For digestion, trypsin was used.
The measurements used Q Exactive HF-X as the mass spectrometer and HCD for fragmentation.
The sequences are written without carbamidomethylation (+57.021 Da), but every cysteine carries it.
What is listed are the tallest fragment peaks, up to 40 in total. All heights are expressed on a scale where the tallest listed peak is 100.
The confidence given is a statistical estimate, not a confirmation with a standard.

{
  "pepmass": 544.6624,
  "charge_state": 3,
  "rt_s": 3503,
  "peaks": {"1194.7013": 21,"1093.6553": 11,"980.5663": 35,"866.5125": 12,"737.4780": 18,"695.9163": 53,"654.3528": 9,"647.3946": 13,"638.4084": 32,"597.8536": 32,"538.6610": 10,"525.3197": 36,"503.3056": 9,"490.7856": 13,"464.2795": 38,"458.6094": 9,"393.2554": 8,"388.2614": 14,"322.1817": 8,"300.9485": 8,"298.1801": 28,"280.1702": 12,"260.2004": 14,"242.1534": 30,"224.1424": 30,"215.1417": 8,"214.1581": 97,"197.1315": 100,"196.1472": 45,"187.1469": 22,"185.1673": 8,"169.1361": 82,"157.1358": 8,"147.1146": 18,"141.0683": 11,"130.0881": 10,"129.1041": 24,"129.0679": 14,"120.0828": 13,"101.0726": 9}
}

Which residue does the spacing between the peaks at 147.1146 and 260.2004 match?
A residue mass of 113.0841, that of leucine or isoleucine (L/I), matches the observed gap of 113.0858.

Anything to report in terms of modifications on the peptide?
Modifications to report: none.

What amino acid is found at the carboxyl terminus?
Residue: lysine (K).

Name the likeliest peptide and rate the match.
QLPVTINEVLHQLK (prob. 99%)

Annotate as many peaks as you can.
101.0726	a1
129.1041	y1-H2O
130.0881	y1-NH3
147.1146	y1
169.1361	int(PV-CO)
187.1469	int(TI-CO)
197.1315	int(PV)
214.1581	a2
215.1417	int(TI)
224.1424	b2-H2O
242.1534	b2
260.2004	y2
280.1702	int(PVT-H2O)
298.1801	int(PVT)
322.1817	b3-NH3
388.2614	y3
464.2795	y12+++
490.7856	y8++
525.3197	y4
538.6610	p-H2O+++
597.8536	y10++
638.4084	y5
647.3946	y11++
654.3528	int(PVTINE)
695.9163	y12++
737.4780	y6
980.5663	y8
1093.6553	y9
1194.7013	y10